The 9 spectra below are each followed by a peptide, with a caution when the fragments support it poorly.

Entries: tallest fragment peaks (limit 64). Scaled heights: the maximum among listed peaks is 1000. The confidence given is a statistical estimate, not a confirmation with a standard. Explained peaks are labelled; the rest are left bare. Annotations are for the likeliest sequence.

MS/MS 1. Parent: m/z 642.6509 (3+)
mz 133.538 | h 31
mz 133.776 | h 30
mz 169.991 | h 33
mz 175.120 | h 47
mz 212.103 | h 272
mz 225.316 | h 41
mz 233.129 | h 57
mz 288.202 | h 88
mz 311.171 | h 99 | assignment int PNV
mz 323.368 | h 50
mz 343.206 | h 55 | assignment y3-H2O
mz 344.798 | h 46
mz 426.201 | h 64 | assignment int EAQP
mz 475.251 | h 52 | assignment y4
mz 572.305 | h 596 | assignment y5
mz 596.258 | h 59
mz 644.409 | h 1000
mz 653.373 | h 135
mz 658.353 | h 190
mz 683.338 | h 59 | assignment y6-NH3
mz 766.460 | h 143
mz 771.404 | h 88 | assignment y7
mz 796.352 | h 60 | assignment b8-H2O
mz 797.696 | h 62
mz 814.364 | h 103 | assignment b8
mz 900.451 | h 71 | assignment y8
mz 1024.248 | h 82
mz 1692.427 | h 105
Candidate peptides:
1. ATM[+15.9949]AHAQSLVEAQPNVDK (prob. 90%)

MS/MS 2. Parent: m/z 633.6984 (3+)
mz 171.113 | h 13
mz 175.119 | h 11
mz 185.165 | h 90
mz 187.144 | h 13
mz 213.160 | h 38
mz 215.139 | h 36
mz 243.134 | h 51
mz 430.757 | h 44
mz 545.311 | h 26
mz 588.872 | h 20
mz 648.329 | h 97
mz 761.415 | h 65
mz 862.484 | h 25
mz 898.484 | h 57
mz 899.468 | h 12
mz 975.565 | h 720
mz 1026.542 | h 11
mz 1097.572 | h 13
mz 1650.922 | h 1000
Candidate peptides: none found

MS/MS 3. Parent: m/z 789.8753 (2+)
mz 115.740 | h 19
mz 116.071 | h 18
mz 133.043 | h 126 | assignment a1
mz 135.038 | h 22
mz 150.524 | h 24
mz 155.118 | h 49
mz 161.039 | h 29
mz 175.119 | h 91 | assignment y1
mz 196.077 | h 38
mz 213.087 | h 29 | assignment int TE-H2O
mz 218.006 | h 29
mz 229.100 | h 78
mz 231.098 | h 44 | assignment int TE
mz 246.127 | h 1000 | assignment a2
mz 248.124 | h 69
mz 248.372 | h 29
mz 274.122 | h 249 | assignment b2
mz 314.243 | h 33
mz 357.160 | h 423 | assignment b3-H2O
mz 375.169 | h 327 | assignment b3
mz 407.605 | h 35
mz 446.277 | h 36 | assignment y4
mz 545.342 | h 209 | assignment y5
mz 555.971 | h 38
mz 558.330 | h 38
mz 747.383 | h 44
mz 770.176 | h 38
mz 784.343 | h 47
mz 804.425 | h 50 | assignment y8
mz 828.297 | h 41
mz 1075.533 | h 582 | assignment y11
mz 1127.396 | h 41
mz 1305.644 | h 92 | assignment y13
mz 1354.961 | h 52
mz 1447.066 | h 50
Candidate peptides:
1. C[+57.0215]LTEPSSGSDVASIR (prob. 99%)

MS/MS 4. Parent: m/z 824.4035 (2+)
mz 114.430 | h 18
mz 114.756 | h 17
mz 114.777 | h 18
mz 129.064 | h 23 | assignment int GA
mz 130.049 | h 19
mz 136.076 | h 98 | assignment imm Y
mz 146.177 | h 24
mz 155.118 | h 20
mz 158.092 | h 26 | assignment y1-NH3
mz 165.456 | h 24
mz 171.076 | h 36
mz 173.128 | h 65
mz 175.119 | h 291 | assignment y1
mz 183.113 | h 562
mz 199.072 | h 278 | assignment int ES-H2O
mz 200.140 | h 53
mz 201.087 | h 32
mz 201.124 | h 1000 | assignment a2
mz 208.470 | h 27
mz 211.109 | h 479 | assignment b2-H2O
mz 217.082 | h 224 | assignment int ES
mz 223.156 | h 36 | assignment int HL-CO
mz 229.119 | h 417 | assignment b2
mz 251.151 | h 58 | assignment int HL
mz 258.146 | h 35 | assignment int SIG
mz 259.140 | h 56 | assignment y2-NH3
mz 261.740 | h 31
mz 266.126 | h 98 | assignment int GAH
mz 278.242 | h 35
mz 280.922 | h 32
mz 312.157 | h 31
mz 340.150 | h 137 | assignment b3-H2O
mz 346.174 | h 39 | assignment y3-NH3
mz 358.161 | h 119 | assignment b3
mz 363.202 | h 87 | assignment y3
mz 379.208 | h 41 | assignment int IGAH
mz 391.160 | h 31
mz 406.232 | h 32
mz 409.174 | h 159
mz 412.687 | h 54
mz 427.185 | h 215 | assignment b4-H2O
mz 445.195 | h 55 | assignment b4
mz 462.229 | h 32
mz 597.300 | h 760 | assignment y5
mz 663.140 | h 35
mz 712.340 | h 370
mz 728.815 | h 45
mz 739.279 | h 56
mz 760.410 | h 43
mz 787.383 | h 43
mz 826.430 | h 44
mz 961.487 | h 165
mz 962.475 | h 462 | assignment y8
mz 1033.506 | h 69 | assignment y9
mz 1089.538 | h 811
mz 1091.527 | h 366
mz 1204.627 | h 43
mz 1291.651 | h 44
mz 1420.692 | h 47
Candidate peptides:
1. EVESIGAHLN[+0.9840]AYSTR (prob. 99%)

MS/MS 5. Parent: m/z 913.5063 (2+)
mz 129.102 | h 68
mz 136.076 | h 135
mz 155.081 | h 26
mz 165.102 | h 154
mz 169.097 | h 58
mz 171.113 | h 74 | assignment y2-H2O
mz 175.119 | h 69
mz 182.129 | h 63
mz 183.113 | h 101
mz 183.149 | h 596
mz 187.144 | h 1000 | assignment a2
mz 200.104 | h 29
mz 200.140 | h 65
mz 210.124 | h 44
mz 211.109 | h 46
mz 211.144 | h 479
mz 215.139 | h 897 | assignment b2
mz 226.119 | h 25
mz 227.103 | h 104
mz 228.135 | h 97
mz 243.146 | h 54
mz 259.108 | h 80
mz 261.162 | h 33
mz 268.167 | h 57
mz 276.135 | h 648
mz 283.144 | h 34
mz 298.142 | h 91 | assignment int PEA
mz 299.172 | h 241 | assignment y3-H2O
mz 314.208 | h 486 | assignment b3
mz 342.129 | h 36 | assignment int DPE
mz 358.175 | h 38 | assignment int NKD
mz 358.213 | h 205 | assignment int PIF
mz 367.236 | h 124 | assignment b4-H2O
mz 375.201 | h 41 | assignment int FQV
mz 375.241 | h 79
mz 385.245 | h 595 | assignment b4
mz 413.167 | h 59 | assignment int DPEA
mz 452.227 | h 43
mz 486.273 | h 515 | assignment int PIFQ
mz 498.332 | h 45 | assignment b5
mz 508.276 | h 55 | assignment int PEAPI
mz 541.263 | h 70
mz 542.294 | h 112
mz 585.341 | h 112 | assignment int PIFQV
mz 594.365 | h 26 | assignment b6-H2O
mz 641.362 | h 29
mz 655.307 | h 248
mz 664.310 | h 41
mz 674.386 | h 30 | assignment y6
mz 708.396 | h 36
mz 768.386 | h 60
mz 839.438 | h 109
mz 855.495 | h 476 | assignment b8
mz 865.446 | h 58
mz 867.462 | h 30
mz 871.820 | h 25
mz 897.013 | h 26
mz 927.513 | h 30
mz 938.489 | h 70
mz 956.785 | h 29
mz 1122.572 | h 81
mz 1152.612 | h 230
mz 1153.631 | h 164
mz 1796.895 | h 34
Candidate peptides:
1. TIVAINKDPEAPIFQVA (prob. 85%)

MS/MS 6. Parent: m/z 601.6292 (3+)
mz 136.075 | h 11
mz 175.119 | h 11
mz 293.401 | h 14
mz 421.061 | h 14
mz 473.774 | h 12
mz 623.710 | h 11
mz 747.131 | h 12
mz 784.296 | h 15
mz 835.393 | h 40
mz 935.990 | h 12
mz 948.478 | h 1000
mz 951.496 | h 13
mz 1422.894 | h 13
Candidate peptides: unknown

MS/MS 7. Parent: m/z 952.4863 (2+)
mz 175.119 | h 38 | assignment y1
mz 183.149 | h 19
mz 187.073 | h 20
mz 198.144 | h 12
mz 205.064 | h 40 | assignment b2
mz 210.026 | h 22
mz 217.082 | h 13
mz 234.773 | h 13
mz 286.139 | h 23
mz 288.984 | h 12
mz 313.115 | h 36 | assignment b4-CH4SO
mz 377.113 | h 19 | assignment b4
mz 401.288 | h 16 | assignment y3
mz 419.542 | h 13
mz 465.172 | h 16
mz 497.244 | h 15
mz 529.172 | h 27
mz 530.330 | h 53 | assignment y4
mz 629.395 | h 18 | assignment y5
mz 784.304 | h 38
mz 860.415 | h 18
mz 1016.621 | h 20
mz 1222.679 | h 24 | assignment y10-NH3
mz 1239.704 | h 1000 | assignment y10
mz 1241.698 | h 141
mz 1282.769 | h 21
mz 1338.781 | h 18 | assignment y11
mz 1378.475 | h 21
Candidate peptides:
1. GM[+15.9949]GDSTVPEQQKVELLR via the M+1 peak (prob. 99%)

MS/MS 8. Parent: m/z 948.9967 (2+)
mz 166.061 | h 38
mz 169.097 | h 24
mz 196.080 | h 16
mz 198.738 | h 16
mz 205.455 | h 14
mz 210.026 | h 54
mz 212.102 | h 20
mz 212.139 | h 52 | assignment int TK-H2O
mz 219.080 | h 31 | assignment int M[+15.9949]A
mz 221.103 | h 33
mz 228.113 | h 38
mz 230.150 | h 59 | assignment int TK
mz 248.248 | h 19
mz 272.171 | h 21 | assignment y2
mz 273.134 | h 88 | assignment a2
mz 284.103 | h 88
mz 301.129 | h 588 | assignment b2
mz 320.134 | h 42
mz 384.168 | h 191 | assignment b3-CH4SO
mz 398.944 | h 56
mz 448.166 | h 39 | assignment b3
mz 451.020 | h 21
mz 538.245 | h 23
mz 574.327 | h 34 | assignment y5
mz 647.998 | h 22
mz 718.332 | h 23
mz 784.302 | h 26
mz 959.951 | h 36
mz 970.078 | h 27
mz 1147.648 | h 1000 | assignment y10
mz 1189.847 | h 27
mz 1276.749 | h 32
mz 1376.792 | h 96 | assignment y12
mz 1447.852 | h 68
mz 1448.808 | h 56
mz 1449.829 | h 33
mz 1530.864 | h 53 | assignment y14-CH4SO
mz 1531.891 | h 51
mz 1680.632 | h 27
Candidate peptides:
1. YHM[+15.9949]ATKPYTIVSSKPR via the M+2 peak (prob. 65%)

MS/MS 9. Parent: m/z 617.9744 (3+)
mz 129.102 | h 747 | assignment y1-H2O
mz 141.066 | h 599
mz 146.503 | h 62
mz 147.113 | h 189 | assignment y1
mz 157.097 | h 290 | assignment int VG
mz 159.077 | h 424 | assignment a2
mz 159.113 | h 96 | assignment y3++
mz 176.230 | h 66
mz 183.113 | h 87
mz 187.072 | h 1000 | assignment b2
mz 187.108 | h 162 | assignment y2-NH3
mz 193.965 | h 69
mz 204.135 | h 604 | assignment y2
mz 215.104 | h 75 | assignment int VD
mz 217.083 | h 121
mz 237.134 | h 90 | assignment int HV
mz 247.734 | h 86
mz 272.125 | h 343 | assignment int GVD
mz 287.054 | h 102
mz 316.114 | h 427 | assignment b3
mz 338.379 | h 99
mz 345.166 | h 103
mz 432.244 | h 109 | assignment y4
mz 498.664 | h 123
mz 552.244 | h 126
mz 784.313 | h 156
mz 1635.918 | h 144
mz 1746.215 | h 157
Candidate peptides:
1. ADEVGVDVAQHVAEDLGK (prob. 90%)

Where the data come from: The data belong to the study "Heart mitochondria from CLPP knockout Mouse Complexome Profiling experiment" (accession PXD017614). Sampled organism(s): Mus musculus. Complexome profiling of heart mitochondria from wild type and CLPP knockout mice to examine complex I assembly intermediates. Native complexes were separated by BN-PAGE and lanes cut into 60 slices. The digesting enzyme was trypsin. Acquired on Q Exactive. Where isotope peaks gave a fragment's charge, it was converted to its singly charged m/z.